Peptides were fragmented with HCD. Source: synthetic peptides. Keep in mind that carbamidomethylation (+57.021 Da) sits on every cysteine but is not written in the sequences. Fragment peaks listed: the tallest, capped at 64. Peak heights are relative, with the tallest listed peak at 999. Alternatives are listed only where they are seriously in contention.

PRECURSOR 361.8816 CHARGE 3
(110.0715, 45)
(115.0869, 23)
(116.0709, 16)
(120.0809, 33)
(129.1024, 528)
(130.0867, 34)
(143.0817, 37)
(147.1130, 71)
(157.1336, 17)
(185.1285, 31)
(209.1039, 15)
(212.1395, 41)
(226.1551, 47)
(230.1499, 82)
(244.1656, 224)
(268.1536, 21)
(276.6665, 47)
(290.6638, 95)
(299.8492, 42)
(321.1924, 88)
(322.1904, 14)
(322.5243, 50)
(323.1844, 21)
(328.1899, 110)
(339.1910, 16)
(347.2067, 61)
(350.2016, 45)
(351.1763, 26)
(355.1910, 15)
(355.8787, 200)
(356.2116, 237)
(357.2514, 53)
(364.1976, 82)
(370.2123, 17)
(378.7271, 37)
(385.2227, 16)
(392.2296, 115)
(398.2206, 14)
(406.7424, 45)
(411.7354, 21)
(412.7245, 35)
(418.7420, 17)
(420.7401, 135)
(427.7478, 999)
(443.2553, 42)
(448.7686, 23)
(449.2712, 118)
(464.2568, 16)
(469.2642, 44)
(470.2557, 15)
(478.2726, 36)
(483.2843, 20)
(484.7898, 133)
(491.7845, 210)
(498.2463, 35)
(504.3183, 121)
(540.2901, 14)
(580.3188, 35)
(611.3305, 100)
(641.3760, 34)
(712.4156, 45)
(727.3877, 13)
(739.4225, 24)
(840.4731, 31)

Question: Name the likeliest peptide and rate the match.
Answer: TKAAAHFLPK (firm, 99%)

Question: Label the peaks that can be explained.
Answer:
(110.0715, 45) immonium H
(115.0869, 23) internal-AA-28
(116.0709, 16) ?
(120.0809, 33) immonium F
(129.1024, 528) y1-18
(130.0867, 34) y1-17
(143.0817, 37) internal-AA
(147.1130, 71) y1
(157.1336, 17) ?
(185.1285, 31) ?
(209.1039, 15) internal-AH
(212.1395, 41) b2-18
(226.1551, 47) y2-18
(230.1499, 82) b2
(244.1656, 224) y2
(268.1536, 21) ?
(276.6665, 47) ?
(290.6638, 95) b6^2
(299.8492, 42) ?
(321.1924, 88) y5^2
(322.1904, 14) ?
(322.5243, 50) ?
(323.1844, 21) ?
(328.1899, 110) ?
(339.1910, 16) ?
(347.2067, 61) ?
(350.2016, 45) ?
(351.1763, 26) internal-AAAH
(355.1910, 15) ?
(355.8787, 200) prec-18^3
(356.2116, 237) prec-18^3 isotope
(357.2514, 53) y3
(364.1976, 82) b7^2
(370.2123, 17) ?
(378.7271, 37) ?
(385.2227, 16) ?
(392.2296, 115) y7^2
(398.2206, 14) internal-HFL
(406.7424, 45) ?
(411.7354, 21) b8-18^2
(412.7245, 35) ?
(418.7420, 17) ?
(420.7401, 135) b8^2
(427.7478, 999) y8^2
(443.2553, 42) ?
(448.7686, 23) ?
(449.2712, 118) ?
(464.2568, 16) ?
(469.2642, 44) b9^2
(470.2557, 15) ?
(478.2726, 36) ?
(483.2843, 20) y9-17^2
(484.7898, 133) ?
(491.7845, 210) ?
(498.2463, 35) ?
(504.3183, 121) y4
(540.2901, 14) ?
(580.3188, 35) b6
(611.3305, 100) ?
(641.3760, 34) y5
(712.4156, 45) y6
(727.3877, 13) b7
(739.4225, 24) ?
(840.4731, 31) b8

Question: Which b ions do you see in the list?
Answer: b2, b6, b7, b8 and b9.

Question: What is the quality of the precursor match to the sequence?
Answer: The error is -0.6 ppm, given a calculated m/z of 361.8818.